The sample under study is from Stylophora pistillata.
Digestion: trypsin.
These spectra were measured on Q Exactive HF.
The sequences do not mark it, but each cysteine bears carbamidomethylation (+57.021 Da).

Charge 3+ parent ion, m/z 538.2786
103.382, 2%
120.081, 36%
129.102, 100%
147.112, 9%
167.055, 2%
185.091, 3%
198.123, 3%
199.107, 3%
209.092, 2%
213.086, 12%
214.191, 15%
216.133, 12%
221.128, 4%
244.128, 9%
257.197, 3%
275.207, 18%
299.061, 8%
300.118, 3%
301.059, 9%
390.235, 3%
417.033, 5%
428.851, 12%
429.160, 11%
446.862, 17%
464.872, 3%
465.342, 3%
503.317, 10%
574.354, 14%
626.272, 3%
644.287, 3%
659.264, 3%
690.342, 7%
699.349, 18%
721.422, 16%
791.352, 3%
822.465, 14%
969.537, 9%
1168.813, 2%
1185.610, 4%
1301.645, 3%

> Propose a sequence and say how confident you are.
SKPDSEFTFAIDKK
P(correct): 99%
Not ruled out: none found

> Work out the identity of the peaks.
120.081  F immonium
129.102  y1-H2O
147.112  y1
185.091  internal PD-CO
198.123  b2-H2O
199.107  b2-NH3
213.086  internal PD
216.133  b2
244.128  internal DK
257.197  y2-H2O
275.207  y2
300.118  internal PDS
390.235  y3
429.160  internal PDSE
503.317  y4
574.354  y5
626.272  b6-H2O
644.287  b6
690.342  y12-H2O++
699.349  y12++
721.422  y6
791.352  b7
822.465  y7
969.537  y8
1185.610  y10